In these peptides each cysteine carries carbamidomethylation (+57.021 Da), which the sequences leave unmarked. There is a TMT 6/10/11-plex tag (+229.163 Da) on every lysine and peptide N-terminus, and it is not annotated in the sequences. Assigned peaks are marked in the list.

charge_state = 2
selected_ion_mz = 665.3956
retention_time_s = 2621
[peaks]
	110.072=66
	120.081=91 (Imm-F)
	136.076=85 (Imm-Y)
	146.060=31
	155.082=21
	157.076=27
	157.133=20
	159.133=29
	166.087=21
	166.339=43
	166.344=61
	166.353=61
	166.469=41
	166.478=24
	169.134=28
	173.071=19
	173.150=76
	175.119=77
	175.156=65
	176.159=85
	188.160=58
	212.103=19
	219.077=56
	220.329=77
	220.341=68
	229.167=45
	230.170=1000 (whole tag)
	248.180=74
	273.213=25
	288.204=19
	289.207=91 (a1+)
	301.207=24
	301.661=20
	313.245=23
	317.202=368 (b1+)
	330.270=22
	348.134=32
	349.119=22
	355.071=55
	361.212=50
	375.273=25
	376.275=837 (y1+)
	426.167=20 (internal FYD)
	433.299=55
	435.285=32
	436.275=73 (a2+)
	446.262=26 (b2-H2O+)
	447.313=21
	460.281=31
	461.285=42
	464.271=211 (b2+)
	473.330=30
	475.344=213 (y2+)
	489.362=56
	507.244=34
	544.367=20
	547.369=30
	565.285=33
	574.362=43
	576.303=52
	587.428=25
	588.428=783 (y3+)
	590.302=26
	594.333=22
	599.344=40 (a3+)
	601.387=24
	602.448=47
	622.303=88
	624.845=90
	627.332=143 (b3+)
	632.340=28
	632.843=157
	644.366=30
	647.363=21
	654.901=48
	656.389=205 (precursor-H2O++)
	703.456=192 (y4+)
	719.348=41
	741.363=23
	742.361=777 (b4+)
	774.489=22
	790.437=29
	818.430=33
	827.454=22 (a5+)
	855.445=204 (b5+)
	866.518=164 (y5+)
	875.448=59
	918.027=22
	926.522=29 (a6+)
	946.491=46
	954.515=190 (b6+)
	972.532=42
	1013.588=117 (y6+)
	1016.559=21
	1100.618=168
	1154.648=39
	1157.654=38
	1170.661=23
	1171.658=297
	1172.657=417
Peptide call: SFYDLVK (0.99)
Monoisotopic mass: 1328.7746 Da
Explained intensity: 60%
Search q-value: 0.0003

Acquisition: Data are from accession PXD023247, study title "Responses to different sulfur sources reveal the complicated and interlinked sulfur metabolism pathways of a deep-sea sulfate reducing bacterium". The sample is from Oceanidesulfovibrio marinus. Sample conditions: run type: fraction series; strain: CS1; material: cells. Peptides were produced with trypsin as the protease. MS instrument: Q Exactive Plus | fragmentation: HCD.